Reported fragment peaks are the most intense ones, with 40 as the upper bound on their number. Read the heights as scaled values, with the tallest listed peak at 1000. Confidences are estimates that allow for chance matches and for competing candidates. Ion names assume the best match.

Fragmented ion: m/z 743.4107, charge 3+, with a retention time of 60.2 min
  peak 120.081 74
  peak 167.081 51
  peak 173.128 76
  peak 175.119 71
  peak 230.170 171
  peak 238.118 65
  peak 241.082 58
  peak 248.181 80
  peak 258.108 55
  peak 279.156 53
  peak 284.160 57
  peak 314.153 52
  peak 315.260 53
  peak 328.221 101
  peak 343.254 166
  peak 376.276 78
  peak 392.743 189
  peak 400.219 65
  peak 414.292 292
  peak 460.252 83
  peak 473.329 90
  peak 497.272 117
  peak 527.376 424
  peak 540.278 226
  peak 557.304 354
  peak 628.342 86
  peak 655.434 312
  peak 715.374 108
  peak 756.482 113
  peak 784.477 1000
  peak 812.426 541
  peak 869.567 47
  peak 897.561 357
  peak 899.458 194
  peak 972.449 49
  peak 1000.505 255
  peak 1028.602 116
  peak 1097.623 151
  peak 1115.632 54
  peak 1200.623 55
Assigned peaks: 175.12 y1+ +R | 460.25 y4+ +PTS | 557.30 y5+ +P | 279.16 y5++ | 628.34 y6+ +A | 715.37 y7+ +S | 812.43 y8+ +P | 899.46 y9+ +S | 1000.51 y10+ +T | 1200.62 y12+ +SL | 343.25 b1+ +(tmt)-L | 414.29 b2+ +A | 527.38 b3+ +I | 655.43 b4+ +Q | 784.48 b5+ +E | 897.56 b6+ +I | 1028.60 b7+ +M | 1115.63 b8+ +S | 540.28 y5-NH3+ | 1097.62 b8-H2O+ | 315.26 a1+ | 756.48 a5+ | 869.57 a6+ | 258.11 int(QE) | 230.17 cleaved tag
Matches: {"(tmt)-LAIQEIMSLTSPSAPPTSR": 0.99}
Mods: a TMT 6/10/11-plex tag on the N-terminus
Chemical formula: C94[13C]4H167N24[15N]O31S
Intensity explained: 82%
Observed mass: 2227.210 Da

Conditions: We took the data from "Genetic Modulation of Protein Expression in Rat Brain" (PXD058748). Sample source (organism): Rattus norvegicus. Conditions of this sample: material: whole brain. The proteins had been digested by trypsin. Acquisition: HCD on Orbitrap Fusion.